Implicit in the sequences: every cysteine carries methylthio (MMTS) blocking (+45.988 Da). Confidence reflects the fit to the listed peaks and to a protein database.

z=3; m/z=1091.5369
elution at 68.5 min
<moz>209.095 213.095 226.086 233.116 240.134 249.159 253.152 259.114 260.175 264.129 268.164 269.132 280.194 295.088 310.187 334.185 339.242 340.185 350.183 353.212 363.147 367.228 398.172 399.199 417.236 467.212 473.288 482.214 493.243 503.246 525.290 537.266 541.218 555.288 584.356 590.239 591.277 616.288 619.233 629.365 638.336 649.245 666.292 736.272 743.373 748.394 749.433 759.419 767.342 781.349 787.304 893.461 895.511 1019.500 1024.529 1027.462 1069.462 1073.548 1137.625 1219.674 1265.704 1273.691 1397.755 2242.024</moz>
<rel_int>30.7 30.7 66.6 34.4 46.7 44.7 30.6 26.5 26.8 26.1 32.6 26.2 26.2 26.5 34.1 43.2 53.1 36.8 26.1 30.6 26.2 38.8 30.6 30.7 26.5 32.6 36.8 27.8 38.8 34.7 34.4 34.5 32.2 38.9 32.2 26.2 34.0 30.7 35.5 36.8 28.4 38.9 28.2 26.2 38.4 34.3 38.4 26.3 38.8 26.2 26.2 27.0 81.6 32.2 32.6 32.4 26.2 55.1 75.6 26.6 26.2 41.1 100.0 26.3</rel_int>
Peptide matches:
#1 GPLVPDLTQPDPNSNSNEPYLEFFQNVLK, 60%
Assignments: 1397.755 is y(11); 895.511 is y(7); 1137.625 is y(9); 367.228 is b(4); 268.164 is b(3); 1024.529 is y(8)

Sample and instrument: Proteolysis: trypsin. Recorded on TripleTOF 5600.